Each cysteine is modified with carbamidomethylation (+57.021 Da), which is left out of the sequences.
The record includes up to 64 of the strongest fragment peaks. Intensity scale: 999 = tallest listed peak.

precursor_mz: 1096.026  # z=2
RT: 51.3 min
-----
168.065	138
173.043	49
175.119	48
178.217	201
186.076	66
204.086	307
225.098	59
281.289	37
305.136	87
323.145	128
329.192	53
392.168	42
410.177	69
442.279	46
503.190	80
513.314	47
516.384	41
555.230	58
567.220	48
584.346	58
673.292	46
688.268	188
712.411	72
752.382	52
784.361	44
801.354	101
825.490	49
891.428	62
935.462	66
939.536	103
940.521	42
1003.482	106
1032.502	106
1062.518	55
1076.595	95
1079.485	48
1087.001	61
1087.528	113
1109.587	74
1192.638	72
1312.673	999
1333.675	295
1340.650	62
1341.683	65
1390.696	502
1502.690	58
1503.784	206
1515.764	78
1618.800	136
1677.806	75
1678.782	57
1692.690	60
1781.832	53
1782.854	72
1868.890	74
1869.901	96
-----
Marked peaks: 175.119 y1 +R; 329.192 y3 +GP; 442.279 y4 +L; 513.314 y5 +A; 584.346 y6 +A; 712.411 y7 +Q; 825.490 y8 +L; 939.536 y9 +N; 1076.595 y10 +H; 1333.675 y12 +PC; 1390.696 y13 +G; 1503.784 y14 +L; 1618.800 y15 +D; 891.428 y16++ +Y; 1868.890 y17 +S; 1003.482 y18++ +H; 323.145 b3 +GQH; 410.177 b4 +S; 688.268 b6 +YD; 801.354 b7 +L; 305.136 b3-H2O; 392.168 b4-H2O; 555.230 b5-H2O; 225.098 HS internal; 503.190 HSYD internal; 1869.901 y17 M+1
Call: GQHSYDLGPCHNLQAALGPR
Confidence: 99%
Next best: none close
Modified residues: only the fixed ones | Backbone bonds with an ion: 16 of 19 | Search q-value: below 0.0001 | From protein: Probable palmitoyltransferase ZDHHC24 (ZDHHC24, Q6UX98) | Protein positions: 233-252 | Organism: Homo sapiens | Precursor neutral mass: 2190.037 Da | Stretches of unproven order: G1-Q2, P9-C10, G18-P19

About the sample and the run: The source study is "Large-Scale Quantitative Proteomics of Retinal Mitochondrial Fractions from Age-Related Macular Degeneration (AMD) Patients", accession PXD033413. Biological source: Homo sapiens. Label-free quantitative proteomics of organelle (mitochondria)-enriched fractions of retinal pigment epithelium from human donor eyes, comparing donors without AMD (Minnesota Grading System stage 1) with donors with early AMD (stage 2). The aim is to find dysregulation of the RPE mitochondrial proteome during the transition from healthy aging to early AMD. Peptides were produced with trypsin as the protease. The experiment used Orbitrap Fusion Lumos as its mass spectrometer.